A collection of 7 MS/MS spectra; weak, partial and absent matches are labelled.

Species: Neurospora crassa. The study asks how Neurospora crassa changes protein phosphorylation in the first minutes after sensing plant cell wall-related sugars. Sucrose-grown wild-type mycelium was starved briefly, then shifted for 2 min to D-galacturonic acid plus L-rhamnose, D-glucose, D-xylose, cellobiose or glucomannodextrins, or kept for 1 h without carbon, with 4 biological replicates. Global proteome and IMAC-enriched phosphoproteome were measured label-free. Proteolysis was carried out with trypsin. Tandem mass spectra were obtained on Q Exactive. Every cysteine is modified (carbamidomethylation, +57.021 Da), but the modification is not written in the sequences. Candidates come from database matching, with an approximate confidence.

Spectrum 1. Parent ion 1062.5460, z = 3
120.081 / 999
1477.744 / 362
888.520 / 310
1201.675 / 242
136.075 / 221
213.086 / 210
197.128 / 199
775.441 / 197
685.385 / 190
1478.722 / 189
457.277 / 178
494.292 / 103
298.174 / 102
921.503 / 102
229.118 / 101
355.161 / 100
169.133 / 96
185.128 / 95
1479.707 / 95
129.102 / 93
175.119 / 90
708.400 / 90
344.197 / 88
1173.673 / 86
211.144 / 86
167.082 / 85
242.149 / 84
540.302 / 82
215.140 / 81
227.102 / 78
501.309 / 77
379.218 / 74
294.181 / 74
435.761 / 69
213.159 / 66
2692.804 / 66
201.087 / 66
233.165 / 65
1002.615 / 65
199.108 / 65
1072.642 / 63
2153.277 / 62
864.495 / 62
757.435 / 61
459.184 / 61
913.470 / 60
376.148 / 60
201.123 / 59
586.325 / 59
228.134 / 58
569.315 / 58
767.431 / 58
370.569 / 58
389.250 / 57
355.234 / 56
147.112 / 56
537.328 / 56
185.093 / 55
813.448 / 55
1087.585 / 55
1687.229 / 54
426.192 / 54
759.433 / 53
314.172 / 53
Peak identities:
mz,ion
147.112,y1
294.181,y2
494.292,y4
1479.707,y12
185.128,b2
355.234,b4
767.431,b8
129.102,y1-H2O
389.250,y3-H2O
913.470,b9-NH3
242.149,int. AAV
376.148,int. PDY
120.081,imm. F
136.075,imm. Y
Rank 1: IAAVLNNAYVGFFIPDYTAYNEMLSLFK selected as M+1 (confidence 80%)

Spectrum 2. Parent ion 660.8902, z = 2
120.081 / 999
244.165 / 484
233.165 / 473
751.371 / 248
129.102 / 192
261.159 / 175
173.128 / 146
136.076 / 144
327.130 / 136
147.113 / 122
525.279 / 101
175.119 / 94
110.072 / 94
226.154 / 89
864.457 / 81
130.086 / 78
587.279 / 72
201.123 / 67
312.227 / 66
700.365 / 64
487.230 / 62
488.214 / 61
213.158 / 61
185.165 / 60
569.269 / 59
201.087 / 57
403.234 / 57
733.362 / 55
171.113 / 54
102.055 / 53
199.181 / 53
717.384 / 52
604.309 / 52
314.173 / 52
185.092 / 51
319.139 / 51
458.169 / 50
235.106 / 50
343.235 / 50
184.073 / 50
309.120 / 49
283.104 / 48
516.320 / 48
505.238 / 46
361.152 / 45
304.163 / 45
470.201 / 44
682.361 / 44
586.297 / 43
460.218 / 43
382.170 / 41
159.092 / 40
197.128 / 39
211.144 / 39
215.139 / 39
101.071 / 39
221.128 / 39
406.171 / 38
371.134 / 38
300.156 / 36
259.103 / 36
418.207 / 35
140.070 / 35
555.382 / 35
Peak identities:
mz,ion
147.113,y1
244.165,y2
343.235,y3
555.382,y5
261.159,b2
864.457,b8
129.102,y1-H2O
130.086,y1-NH3
226.154,y2-H2O
233.165,a2
185.165,int. VL-CO
197.128,int. VP
213.158,int. VL
235.106,int. FS
259.103,int. SNG
304.163,int. GFV
312.227,int. VVL
319.139,int. NGF
403.234,int. GFVV
406.171,int. FSNG
418.207,int. NGFV
120.081,imm. F
Rank 1: IFSNGFVVLVPK selected as M+1 (confidence 98%)

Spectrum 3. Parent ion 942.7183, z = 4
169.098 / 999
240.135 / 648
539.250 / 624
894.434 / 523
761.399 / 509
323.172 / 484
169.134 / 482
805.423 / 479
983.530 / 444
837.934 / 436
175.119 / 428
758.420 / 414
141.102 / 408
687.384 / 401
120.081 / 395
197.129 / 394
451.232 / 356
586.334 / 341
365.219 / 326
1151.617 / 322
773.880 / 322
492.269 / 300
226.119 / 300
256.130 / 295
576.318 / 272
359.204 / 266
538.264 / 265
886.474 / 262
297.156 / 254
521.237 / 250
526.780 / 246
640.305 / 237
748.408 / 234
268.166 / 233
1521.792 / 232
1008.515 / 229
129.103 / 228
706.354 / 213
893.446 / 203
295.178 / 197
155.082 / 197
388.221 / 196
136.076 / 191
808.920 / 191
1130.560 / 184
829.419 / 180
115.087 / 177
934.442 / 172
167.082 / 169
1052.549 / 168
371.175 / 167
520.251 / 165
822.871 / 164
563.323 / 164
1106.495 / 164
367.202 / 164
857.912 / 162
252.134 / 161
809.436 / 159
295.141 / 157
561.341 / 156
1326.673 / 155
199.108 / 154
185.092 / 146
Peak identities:
mz,ion
175.119,y1
586.334,y6
687.384,y7
758.420,y8
886.474,y9
983.530,y10
492.269,y10++
934.442,b9
1130.560,b11
1326.673,b13
1052.549,y11-H3PO4
526.780,y11-H3PO4++
1151.617,y12-H3PO4
576.318,y12-H3PO4++
894.434,y18-H2O++
226.119,int. GPA
240.135,int. PAA
252.134,int. PGP
256.130,int. SPA
268.166,int. APV
297.156,int. PAQ
323.172,int. PGPA
365.219,int. PAPV
367.202,int. PTPA
451.232,int. PGPAQ
538.264,int. PGPAQS
561.341,int. PAPVPV
563.323,int. PTPAPV
120.081,imm. F
Rank 1: FDGFTPTPAPVPVPGPAQSPAVPAAM[+15.9949]VS[+79.9663]PQATGSGPIR selected as M+2 (confidence 90%)

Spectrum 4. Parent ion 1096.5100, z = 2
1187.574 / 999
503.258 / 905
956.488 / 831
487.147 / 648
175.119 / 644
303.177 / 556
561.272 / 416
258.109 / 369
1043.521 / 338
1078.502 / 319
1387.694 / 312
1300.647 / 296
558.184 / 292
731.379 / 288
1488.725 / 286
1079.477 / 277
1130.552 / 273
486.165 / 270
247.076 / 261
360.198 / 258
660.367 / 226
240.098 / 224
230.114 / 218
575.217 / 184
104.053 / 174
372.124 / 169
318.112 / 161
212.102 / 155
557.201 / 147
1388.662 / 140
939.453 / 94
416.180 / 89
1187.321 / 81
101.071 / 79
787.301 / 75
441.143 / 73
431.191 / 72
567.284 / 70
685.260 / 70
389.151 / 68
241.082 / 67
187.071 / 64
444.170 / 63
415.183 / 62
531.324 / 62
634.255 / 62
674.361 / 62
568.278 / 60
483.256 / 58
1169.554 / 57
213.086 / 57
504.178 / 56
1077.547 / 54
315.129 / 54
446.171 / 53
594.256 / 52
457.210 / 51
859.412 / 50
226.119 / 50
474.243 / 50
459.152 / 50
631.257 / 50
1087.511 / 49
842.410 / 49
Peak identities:
mz,ion
175.119,y1
303.177,y2
360.198,y3
474.243,y4
561.272,y5
674.361,y6
731.379,y7
956.488,y9
1043.521,y10
1130.552,y11
1187.574,y12
1300.647,y13
1387.694,y14
1488.725,y15
258.109,b2
389.151,b3
504.178,b4
575.217,b5
457.210,y4-NH3
842.410,y8-NH3
939.453,y9-NH3
1169.554,y12-H2O
240.098,b2-H2O
241.082,b2-NH3
372.124,b3-NH3
486.165,b4-H2O
487.147,b4-NH3
557.201,b5-H2O
558.184,b5-NH3
685.260,b6-H2O
787.301,b7-NH3
101.071,a1
230.114,a2
187.071,int. DA
226.119,int. PQ
247.076,int. MD
315.129,int. DAQ
318.112,int. MDA
416.180,int. DAQT
446.171,int. MDAQ
483.256,int. PQGLS
104.053,imm. M
Rank 1: QEMDAQTSIGSSPQGLSNGQR selected as M+1 (confidence 99%)

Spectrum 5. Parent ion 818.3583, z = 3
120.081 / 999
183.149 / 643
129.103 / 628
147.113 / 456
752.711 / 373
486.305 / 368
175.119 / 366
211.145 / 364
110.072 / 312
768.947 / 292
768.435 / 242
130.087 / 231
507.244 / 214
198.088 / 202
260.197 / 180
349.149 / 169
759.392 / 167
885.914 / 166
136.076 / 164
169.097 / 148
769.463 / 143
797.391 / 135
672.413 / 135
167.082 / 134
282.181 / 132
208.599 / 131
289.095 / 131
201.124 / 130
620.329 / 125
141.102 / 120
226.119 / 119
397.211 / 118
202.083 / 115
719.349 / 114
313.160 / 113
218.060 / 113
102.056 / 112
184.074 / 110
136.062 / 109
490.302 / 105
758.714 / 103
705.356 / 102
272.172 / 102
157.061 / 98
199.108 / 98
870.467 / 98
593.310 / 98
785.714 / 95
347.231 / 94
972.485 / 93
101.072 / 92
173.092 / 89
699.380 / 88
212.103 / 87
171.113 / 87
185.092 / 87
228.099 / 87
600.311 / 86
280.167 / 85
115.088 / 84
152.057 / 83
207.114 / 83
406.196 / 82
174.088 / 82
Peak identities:
mz,ion
147.113,y1
260.197,y2
347.231,y3
797.391,y7
202.083,b2
349.149,b3
705.356,b6
129.103,y1-H2O
130.087,y1-NH3
184.074,b2-H2O
972.485,b9-H2O
174.088,a2
102.056,imm. E
120.081,imm. F
Rank 1: NSFLKDPTSS[+79.9663]PNSAEGFMDSIK selected as M+1 (confidence 35%); or NSFLKDPTSSPNS[+79.9663]AEGFMDSIK selected as M+1 (confidence 20%); or NSFLKDPT[+79.9663]SSPN[+0.9840]SAEGFMDSIK (confidence 15%); or NSFLKDPTS[+79.9663]SPNSAEGFMDSIK selected as M+1 (confidence 10%)

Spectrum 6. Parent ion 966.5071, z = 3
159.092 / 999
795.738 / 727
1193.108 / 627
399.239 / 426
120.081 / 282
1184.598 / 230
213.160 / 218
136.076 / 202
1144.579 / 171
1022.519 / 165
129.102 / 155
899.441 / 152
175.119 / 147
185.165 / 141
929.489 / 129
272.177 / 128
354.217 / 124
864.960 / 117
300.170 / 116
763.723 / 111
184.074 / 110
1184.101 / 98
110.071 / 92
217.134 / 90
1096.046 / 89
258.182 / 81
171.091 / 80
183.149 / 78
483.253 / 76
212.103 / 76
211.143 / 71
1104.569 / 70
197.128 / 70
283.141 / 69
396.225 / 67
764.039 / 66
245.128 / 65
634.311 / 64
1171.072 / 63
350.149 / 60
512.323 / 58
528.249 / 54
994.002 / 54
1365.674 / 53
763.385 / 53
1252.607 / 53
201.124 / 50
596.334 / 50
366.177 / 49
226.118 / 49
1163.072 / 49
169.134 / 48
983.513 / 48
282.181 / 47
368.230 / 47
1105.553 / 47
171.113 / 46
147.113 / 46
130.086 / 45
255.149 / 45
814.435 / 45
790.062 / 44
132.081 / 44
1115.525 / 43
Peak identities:
mz,ion
175.119,y1
634.311,y6
814.435,y16++
864.960,y17++
929.489,y18++
994.002,y19++
1022.519,y20++
1096.046,y21++
1144.579,y22++
1193.108,y23++
213.160,b2
399.239,b3
512.323,b4
245.128,y2-NH3
983.513,y9-NH3
1184.101,y23-H2O++
1184.598,y23-NH3++
185.165,a2
169.134,int. PV-CO
171.113,int. VA
183.149,int. LP-CO
197.128,int. PV
211.143,int. LP
272.177,int. LW-CO
300.170,int. LW
528.249,int. PPFGE
120.081,imm. F
159.092,imm. W
Rank 1: VLWLPPFGEETTSPVAATPIRPSTSSR selected as M+1 (confidence 90%)

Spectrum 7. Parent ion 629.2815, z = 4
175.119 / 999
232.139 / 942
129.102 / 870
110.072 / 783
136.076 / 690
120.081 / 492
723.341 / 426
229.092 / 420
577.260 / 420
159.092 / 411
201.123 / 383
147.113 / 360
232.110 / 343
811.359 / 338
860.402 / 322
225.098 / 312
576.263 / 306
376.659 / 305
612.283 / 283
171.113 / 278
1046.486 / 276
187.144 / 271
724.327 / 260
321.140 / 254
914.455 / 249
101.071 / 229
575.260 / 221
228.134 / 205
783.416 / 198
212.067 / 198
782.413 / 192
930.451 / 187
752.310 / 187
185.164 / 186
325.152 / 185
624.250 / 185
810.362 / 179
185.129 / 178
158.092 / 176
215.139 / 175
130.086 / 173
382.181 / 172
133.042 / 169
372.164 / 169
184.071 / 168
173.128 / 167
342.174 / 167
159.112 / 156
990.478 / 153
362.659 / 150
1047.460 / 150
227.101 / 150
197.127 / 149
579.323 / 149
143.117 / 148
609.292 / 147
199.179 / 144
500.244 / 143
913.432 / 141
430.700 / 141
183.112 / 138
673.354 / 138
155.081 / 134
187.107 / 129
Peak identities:
mz,ion
175.119,y1
232.139,y2
609.292,y5
723.341,y6
860.402,y7
430.700,y7++
1046.486,y8
225.098,b2
372.164,b3
624.250,b5
752.310,b6
376.659,b6++
158.092,y1-NH3
101.071,imm. Q
110.072,imm. H
120.081,imm. F
133.042,imm. C(cam)
136.076,imm. Y
159.092,imm. W
Rank 1: SHFHDQIN[+0.9840]CNTIWHNVYDGR (confidence 35%); or SHFHDQINCN[+0.9840]TIWHNVYDGR (confidence 30%); or SHFHDQINCNTIWHNVYDGR selected as M+1 (confidence 25%)